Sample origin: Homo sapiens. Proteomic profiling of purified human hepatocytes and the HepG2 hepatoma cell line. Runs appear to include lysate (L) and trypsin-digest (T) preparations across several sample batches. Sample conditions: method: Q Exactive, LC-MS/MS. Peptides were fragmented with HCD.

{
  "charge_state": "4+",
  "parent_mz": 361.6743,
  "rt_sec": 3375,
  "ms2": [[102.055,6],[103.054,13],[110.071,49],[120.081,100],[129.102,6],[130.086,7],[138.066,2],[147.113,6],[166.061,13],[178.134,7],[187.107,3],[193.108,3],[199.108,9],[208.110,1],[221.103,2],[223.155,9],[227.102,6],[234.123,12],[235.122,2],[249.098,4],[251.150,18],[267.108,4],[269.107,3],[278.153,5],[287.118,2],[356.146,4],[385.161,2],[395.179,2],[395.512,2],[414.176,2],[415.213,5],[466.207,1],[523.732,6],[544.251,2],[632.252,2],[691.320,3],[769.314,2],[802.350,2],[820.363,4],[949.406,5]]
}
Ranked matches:
#1 FLHPEEFEHMK [high, 99%]
PTMs: none
Theoretical neutral mass: 1442.6653 Da
Intensity explained: 82%
Backbone bonds with an ion: 9 of 10
Protein match: Reticulocalbin-1 (RCN1, Q15293)
Position in protein: 194-204
Protein's organism: Homo sapiens
Identified fragments: y1 = 147.11 | y2 = 278.15 | y3 = 415.21 | y3(2+) = 208.11 | y4 = 544.25 | y5 = 691.32 | y6 = 820.36 | y7 = 949.41 | y8(2+) = 523.73 | y9(3+) = 395.18 | y1-18 = 129.10 | y1-17 = 130.09 | y6-18 = 802.35 | y7-18(2+) = 466.21 | int(PE-28) = 199.11 | int(LH-28) = 223.16 | int(PE) = 227.10 | int(EH-18) = 249.10 | int(LH) = 251.15 | int(EH) = 267.11 | int(HM) = 269.11 | int(PEE) = 356.15 | int(FEH) = 414.18 | int(PEEFE) = 632.25 | int(PEEFEH) = 769.31 | immonium E = 102.06 | immonium H = 110.07 | immonium F = 120.08 | y9(3+)+i = 395.51